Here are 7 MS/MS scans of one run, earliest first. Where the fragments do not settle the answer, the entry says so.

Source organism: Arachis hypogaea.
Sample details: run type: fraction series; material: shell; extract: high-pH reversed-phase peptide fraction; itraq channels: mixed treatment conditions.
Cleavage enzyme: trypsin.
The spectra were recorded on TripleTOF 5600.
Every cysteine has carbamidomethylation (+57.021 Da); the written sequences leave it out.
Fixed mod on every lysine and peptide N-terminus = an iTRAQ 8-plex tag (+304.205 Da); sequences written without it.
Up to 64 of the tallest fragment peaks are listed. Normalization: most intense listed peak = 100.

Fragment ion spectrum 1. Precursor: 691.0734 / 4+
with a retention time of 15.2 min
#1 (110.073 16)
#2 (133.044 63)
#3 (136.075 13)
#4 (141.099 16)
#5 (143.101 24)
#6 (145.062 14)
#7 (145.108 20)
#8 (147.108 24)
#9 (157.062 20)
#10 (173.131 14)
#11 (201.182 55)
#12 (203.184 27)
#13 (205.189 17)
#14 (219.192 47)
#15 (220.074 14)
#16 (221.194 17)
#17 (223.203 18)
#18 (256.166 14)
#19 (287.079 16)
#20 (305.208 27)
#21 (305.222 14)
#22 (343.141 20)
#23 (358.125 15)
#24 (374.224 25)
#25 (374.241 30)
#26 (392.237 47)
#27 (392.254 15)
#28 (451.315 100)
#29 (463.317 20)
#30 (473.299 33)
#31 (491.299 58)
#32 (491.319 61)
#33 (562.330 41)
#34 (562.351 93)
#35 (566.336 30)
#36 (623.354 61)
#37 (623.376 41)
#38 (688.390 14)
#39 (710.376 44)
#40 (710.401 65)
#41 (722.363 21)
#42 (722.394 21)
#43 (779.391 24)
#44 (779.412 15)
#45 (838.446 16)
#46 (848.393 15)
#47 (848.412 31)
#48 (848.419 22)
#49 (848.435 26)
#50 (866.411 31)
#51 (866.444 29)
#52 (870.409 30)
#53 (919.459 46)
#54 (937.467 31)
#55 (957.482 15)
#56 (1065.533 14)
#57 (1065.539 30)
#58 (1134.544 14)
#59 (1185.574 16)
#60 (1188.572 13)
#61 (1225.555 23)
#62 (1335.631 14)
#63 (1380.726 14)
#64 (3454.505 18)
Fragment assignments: 133.044 immonium C(cam), 392.237 b1, 451.315 y1, 463.317 a2, 473.299 b2-H2O, 491.319 b2, 562.351 b3, 566.336 y2, 623.376 y3, 710.401 y4, 722.394 b4, 779.412 b5, 838.446 a6, 848.393 y13^2+, 848.419 b6-H2O, 866.444 b6, 919.459 b7-H2O, 937.467 b7, 1065.533 b8, 1225.555 b9, 1335.631 y10
Sequences that fit:
1. SVACGSAQCSLFGSSSCSGDK picked at isotope +1 (very high, 99%)
Modified residues: only the fixed ones; Molecular formula: C97[13C]14H182N32[15N]2O41S3

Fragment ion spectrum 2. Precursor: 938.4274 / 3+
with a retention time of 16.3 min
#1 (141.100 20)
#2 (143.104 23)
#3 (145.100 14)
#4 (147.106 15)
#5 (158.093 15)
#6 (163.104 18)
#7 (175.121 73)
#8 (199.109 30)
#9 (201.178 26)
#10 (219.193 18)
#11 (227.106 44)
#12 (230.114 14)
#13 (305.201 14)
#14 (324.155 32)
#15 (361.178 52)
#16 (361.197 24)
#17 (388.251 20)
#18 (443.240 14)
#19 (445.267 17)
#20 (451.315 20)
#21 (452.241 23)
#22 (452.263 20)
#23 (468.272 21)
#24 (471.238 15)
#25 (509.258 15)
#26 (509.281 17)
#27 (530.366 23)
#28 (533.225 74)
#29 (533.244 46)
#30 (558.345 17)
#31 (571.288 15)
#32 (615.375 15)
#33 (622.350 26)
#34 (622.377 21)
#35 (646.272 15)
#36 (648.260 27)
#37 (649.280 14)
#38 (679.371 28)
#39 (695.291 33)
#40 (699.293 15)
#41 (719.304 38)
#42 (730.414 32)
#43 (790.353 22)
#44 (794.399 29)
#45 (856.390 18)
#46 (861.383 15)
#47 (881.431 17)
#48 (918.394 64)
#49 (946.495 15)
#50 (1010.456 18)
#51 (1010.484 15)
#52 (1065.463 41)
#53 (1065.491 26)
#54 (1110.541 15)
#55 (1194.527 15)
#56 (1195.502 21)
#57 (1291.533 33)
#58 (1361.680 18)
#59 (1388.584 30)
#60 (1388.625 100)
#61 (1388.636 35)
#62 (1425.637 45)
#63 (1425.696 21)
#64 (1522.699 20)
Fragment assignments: 158.093 y1-NH3, 175.121 y1, 230.114 int(TQ), 324.155 int(EPP), 361.178 y3, 445.267 b2-CH4SO, 452.241 b1, 533.225 y5, 615.375 b4-CH4SO, 622.350 b3, 646.272 y13^2+, 648.260 y6, 679.371 b4, 719.304 y7, 794.399 b5, 861.383 y9, 881.431 b6, 918.394 y10, 1010.484 b7, 1065.463 y11, 1291.533 y13, 1388.625 y14, 1425.637 b11, 1522.699 b12
Sequences that fit:
1. M[Oxidation]GLGN[Deamidated]SETQGEPPEFGAAADGDADR (very high, 99%)
Modified residues: oxidation on M1 and deamidation on N5; Molecular formula: C108[13C]7H177N32[15N]O47S

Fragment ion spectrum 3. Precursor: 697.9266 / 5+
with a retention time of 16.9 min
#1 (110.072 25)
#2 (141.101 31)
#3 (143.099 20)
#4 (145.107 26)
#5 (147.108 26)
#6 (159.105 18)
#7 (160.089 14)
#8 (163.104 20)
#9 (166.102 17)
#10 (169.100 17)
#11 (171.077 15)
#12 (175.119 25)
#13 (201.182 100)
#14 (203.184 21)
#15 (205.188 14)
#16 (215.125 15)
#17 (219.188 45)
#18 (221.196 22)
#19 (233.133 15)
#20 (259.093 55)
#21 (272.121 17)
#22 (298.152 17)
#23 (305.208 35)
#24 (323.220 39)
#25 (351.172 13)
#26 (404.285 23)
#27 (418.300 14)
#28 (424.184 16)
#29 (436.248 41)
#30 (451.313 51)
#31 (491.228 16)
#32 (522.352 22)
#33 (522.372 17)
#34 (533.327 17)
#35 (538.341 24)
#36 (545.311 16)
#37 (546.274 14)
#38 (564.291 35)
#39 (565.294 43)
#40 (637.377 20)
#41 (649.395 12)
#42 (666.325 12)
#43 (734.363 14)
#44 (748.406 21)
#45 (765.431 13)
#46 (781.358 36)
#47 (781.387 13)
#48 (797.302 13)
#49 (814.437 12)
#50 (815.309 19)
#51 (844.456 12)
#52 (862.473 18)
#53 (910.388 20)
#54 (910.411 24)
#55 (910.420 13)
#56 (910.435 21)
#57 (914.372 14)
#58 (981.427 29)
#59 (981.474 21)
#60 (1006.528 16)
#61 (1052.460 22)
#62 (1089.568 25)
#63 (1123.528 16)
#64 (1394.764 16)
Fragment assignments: 305.208 intact tag, 436.248 b1, 451.313 y1, 522.352 y2, 565.294 b2, 637.377 y3, 666.325 b3, 748.406 y4-NH3, 765.431 y4, 781.358 b4, 910.411 b5, 981.427 b6, 1052.460 b7, 1123.528 b8
Sequences that fit:
1. METDEAAAAEAPAPPSSTDNDVNMQDAK picked at isotope +1 (low, 40%)
2. METDEAAAAEAPAPPSSTDN[Deamidated]DVNMQDAK (very low, 25%)
3. METDEAAAAEAPAPPSSTDNDVN[Deamidated]MQDAK (very low, 20%)

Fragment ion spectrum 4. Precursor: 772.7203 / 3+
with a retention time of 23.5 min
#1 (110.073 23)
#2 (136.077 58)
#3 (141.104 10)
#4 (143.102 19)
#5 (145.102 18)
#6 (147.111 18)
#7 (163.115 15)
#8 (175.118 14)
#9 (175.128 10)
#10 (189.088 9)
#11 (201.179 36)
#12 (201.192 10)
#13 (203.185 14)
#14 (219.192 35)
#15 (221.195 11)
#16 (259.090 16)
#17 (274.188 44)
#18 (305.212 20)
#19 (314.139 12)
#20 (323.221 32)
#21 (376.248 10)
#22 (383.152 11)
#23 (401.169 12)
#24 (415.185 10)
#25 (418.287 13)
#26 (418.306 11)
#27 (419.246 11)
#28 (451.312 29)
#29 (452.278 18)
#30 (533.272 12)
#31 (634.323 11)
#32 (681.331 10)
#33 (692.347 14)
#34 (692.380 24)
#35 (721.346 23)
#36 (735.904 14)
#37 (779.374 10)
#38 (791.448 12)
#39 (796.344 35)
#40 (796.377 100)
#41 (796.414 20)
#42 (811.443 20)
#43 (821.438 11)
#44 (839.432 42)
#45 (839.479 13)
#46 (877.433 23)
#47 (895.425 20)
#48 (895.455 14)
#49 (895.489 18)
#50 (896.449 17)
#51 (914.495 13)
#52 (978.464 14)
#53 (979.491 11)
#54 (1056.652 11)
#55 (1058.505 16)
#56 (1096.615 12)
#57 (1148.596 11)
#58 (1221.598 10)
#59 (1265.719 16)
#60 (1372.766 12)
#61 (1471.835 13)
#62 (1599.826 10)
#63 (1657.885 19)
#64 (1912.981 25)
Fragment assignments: 175.118 y1, 274.188 y2, 305.212 intact tag, 533.272 y5, 634.323 y6, 692.380 b4, 721.346 y7, 811.443 a5, 821.438 b5-H2O, 839.432 b5, 877.433 y9, 1221.598 b9-H2O
Sequences that fit:
1. LCGGFPSN[Deamidated]TVTGVSTSGDVR (low, 45%)
2. LCGGFPSNTVTGVSTSGDVR picked at isotope +1 (low, 40%)

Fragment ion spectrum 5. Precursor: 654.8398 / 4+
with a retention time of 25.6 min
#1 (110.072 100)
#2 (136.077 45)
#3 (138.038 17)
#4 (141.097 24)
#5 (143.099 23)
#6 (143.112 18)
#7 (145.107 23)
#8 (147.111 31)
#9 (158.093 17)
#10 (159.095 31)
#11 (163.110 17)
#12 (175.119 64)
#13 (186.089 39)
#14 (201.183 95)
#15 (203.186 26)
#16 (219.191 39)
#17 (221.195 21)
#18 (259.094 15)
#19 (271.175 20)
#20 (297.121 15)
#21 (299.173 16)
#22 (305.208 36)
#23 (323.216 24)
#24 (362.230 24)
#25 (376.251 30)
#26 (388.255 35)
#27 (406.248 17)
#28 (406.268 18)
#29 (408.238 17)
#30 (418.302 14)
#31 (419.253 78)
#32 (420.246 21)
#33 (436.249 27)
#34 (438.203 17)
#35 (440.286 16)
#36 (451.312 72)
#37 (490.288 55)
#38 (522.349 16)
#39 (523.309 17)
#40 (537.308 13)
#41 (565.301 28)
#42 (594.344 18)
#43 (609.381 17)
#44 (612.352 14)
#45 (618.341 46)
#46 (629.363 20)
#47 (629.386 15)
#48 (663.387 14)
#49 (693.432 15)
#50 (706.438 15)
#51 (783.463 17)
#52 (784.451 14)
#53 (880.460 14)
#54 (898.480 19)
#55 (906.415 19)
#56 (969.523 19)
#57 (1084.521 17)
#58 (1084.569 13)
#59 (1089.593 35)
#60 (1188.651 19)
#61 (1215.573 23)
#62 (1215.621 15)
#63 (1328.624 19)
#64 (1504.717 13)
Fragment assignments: 110.072 immonium H, 158.093 y1-NH3, 175.119 y1, 408.238 y3-NH3, 419.253 b1, 490.288 b2, 594.344 y5-NH3, 618.341 b3, 880.460 y8-H2O, 898.480 y8, 969.523 y9, 1084.521 y10, 1215.573 y11
Sequences that fit:
1. NAQATQAGGAIIMDADATSVLHR picked at isotope +1 (moderate, 75%)
2. NAQATQ[Deamidated]AGGAIIMDADATSVLHR (very low, 10%)

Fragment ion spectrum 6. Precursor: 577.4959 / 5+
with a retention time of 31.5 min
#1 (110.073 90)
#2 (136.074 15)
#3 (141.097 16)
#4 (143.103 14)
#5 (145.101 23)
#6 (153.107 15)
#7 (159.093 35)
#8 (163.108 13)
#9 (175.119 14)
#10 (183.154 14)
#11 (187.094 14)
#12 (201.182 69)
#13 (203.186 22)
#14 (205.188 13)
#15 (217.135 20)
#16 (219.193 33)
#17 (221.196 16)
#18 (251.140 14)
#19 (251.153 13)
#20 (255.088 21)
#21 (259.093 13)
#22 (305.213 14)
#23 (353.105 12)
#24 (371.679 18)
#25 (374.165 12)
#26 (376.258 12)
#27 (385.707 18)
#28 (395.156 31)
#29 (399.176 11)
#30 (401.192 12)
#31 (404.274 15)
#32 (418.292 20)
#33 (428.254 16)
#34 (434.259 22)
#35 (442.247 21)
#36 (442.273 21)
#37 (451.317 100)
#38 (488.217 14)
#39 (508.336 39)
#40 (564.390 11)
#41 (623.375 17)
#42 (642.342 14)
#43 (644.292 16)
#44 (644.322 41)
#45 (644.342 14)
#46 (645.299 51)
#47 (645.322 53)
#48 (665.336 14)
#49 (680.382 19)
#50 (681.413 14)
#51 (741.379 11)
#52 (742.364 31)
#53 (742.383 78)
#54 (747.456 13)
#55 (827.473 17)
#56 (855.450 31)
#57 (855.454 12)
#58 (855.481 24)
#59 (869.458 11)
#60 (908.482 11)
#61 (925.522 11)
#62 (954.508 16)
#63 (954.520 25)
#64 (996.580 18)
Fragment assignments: 110.073 immonium H, 305.213 intact tag, 442.273 b1, 451.317 y1, 508.336 y2, 623.375 y3, 680.382 y4, 742.383 b5, 855.454 b6, 908.482 y6, 954.520 b7
Sequences that fit:
1. HAGGDIVFGSGSPFENVDLGN[Deamidated]GK (high, 90%)
Modified residues: deamidation on N21; Molecular formula: C113[13C]14H195N33[15N]2O41

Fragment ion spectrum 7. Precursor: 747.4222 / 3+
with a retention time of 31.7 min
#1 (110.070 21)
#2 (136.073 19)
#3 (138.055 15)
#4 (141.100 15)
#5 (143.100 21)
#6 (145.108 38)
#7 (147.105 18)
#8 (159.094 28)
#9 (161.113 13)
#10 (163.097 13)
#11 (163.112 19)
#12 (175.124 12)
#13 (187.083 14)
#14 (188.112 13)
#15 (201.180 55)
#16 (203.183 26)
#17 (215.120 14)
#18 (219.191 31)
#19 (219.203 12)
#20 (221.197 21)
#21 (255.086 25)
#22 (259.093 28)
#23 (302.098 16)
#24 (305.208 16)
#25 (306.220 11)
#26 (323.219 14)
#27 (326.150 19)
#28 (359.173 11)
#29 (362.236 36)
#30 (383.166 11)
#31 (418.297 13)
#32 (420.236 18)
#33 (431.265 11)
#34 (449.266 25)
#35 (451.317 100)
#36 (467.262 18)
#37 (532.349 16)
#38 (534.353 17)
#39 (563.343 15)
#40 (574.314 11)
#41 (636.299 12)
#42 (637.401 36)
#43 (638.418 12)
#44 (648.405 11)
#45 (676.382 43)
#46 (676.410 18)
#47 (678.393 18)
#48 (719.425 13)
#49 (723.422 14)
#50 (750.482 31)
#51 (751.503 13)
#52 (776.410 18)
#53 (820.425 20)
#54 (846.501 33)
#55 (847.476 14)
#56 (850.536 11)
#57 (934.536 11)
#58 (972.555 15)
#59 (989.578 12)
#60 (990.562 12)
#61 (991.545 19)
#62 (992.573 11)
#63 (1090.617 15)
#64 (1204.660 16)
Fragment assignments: 159.094 immonium W, 302.098 int(DGE), 362.236 b1, 449.266 b2, 451.317 y1, 534.353 a3, 637.401 y2, 676.382 b4, 750.482 y3, 846.501 b6, 972.555 b8-H2O, 990.562 b8, 1204.660 b10
Sequences that fit:
1. GSLNAVSGVDGEVLWK picked at isotope +1 (very high, 99%)
Modified residues: only the fixed ones; Molecular formula: C86[13C]14H163N25[15N]2O30